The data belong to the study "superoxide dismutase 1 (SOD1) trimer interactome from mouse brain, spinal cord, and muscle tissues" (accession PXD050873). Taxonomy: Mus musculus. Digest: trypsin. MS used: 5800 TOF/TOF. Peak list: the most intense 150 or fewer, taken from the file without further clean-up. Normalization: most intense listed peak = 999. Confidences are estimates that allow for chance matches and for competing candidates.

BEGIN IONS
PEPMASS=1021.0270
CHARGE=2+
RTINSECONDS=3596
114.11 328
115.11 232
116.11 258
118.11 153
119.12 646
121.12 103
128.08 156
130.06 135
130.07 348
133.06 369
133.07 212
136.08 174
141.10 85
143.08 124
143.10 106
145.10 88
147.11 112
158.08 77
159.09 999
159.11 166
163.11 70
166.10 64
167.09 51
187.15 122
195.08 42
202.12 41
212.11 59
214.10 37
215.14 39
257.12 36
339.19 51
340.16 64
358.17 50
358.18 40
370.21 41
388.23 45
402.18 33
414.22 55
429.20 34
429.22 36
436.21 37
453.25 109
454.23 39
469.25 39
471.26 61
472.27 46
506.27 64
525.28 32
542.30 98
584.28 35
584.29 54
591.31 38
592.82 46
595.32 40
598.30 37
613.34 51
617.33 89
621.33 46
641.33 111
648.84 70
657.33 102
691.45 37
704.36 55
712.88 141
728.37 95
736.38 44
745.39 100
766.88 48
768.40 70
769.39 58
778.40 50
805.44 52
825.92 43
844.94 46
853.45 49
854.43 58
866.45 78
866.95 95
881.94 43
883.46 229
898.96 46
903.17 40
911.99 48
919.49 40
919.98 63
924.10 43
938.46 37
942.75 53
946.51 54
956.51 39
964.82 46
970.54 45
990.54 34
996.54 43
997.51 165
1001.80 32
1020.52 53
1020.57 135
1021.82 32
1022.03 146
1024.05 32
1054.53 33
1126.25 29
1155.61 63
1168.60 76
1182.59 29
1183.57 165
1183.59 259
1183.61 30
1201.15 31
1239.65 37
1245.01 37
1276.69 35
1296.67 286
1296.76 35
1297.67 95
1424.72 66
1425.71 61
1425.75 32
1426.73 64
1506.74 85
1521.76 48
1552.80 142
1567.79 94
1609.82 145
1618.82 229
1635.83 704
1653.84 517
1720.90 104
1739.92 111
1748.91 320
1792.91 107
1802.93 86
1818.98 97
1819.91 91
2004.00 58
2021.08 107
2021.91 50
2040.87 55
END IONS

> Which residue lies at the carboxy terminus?
That is asparagine (N).

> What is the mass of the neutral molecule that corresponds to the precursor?
2040.039 Da. Working: subtract the proton mass 1.00728 from the m/z, then multiply by 2.

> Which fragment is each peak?
y1 at 133.06; y6 at 617.33; y7 at 745.39; b3 at 621.33; b5 at 883.46; b6 at 997.51; b7 at 1183.59; b8 at 1296.67; b9 at 1424.72; b10 at 1552.80; b11 at 1653.84; y3-H2O at 257.12; y5-H2O at 471.26; y7-NH3 at 728.37; y11-H2O at 1239.65; b5-NH3 at 866.45; b11-H2O at 1635.83; b12-H2O at 1748.91; b13-H2O at 1819.91; int. TI-CO at 187.15; int. TI at 215.14; int. QQT-H2O at 340.16; int. QQT at 358.17; int. NWI at 414.22; immonium Y at 136.08; immonium W at 159.09; reporter ion at 114.11; reporter ion at 115.11; reporter ion at 116.11; reporter ion at 118.11; reporter ion at 119.12; b8 M+1 at 1297.67; b9 M+1 at 1425.71

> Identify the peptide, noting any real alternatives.
1. (itraq8)-VCNYVNWIQQTIAAN 99%

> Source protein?
Trypsin (P00761, Sus scrofa), residues 217 to 231.